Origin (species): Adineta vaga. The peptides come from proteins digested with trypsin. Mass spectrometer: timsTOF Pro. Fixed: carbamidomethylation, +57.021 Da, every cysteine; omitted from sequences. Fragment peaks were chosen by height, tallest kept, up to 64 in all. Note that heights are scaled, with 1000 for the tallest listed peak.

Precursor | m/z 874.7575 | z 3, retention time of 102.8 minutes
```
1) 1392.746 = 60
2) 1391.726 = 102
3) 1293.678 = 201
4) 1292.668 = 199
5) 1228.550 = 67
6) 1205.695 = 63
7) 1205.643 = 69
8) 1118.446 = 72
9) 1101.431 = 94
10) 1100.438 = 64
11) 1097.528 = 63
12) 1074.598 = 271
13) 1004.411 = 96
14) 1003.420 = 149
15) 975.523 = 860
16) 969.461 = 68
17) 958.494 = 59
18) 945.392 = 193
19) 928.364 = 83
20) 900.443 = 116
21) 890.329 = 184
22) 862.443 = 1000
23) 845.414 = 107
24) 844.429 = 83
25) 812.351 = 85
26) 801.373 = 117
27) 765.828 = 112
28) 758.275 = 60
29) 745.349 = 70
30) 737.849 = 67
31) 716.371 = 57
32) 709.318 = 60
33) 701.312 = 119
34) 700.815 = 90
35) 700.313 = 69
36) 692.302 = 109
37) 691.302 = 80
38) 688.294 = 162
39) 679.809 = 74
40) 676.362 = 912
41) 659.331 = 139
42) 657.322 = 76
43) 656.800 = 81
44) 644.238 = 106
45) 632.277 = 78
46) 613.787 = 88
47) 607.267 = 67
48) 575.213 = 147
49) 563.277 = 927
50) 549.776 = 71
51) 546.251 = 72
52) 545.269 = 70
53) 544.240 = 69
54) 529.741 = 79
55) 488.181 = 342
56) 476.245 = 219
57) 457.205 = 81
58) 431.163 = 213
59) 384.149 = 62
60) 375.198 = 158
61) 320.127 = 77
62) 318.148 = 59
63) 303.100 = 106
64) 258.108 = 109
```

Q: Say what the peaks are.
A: 375.198 (y4), 476.245 (y5), 563.277 (y6), 676.362 (y7), 862.443 (y8), 975.523 (y9), 1074.598 (y10), 1205.643 (y11), 1292.668 (y12), 1391.726 (y13), 303.100 (b2), 431.163 (b3), 488.181 (b4), 575.213 (b5), 890.329 (b8), 1003.420 (b9), 545.269 (y6-H2O), 546.251 (y6-NH3), 659.331 (y7-NH3), 844.429 (y8-H2O), 845.414 (y8-NH3), 958.494 (y9-NH3), 644.238 (b6-H2O), 758.275 (b7-H2O), 258.108 (EQ internal), 318.148 (VSM internal), 1293.678 (y12 isotope)

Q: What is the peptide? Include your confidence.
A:
#1 [+42.0106]-MEQGSSNNLEVVSMVIWLSTGNGK [0.99]

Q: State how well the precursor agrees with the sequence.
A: A theoretical m/z of 874.7561 puts the error at +1.6 ppm.

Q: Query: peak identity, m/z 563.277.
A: m/z 563.277 is due to y6, that is, the last 6 residues (STGNGK), charge 1+.

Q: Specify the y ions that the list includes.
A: y4, y5, y6, y7, y8, y9, y10, y11, y12 and y13.

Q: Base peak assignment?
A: At m/z 862.443 the ion is y8, which denotes the last 8 residues (WLSTGNGK), charge 1+.